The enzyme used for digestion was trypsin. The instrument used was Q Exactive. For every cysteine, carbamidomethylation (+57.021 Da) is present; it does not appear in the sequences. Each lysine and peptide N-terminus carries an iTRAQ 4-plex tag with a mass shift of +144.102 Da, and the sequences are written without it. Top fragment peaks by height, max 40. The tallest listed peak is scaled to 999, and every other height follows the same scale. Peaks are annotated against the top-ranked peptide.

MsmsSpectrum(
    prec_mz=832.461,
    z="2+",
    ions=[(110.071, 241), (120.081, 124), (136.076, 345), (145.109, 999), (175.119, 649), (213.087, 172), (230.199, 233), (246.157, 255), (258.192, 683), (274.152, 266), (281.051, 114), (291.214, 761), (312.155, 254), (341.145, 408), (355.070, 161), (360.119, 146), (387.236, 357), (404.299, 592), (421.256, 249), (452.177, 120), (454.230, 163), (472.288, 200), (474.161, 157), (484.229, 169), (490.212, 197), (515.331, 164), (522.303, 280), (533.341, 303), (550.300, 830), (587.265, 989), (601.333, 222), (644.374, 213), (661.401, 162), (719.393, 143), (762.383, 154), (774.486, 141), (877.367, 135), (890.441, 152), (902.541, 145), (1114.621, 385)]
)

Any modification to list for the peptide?
No modification to report.

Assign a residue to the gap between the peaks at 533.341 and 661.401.
The separation is 128.060, consistent with glutamine (Q) at residue mass 128.059.

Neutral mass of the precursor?
M = (m/z − 1.00728) × 2 = 1662.907 Da.

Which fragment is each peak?
136.076	imm. Y
145.109	cleaved tag
213.087	int PD
230.199	a1
258.192	b1
291.214	y1
341.145	int PDQ
404.299	y2
421.256	b2
454.230	int PDQL
515.331	y3-H2O
522.303	a3
533.341	y3
550.300	b3
644.374	y4-NH3
661.401	y4
762.383	b5
774.486	y5
890.441	b6
902.541	y6
1114.621	y8

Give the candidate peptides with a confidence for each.
LYEPDQLQELK [almost certain, 99%]

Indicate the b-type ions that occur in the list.
b1, b2, b3, b5 and b6.

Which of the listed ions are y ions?
y1, y2, y3, y4, y5, y6 and y8.

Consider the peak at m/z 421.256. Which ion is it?
The ion observed at m/z 421.256 is b2. It represents the first 2 residues (LY), charge 1+.

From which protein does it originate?
Constitutive coactivator of PPAR-gamma-like protein 1 (FAM120A, Q6A0A9), residues 746 to 756 (not unique: other genes encoding it, 1).